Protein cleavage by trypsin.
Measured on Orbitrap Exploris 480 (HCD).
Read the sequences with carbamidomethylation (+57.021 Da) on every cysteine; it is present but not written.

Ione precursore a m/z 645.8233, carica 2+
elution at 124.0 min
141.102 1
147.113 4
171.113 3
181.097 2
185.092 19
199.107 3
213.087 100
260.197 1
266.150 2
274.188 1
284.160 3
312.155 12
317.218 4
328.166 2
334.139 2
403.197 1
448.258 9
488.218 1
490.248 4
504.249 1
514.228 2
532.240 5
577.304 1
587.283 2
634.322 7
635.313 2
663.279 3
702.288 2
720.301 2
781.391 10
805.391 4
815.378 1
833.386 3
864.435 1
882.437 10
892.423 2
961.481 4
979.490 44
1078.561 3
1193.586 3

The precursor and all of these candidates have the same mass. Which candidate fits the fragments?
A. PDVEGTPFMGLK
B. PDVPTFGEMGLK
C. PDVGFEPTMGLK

Which one? B, PDVPTFGEMGLK. Ion types: b and y; matched: 10 for A, 14 for B and 10 for C.

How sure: 99%
Fragment ions: y1 147.113; internal GL 171.113; internal PT-H2O 181.097; a2 185.092; internal PT 199.107; b2 213.087; y2 260.197; a3 284.160; b3 312.155; y3 317.218; internal FGE 334.139; internal PTFG 403.197; y4 448.258; y9++ 490.248; internal PTFGE 532.240; y5 577.304; y6 634.322; internal PTFGEM 663.279; y7 781.391; y8-H2O 864.435; y8 882.437; y9-H2O 961.481; y9 979.490; y10 1078.561; y11 1193.586